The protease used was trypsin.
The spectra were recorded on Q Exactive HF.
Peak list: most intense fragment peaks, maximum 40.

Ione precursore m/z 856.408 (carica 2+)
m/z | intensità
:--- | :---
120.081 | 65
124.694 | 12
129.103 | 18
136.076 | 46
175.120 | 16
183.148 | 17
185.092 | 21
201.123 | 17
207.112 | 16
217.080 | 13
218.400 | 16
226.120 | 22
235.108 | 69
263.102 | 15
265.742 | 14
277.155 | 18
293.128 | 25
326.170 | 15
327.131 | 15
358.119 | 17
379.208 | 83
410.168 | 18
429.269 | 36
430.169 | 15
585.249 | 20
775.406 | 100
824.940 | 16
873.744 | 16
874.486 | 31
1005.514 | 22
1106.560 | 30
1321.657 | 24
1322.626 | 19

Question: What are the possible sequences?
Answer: {"DFQSGATMVPLADFGR": 0.99}

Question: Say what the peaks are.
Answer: 120.081 (imm(F)) | 175.120 (y1) | 235.108 (a2) | 263.102 (b2) | 379.208 (y3) | 775.406 (y7) | 874.486 (y8) | 1005.514 (y9) | 1106.560 (y10) | 1321.657 (y13)

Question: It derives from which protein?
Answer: Aspergillopepsin, putaitve (AFUA_7G01200, Q4WAG2, Aspergillus fumigatus), residues 213 to 228.

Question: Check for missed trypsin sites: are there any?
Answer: It has none.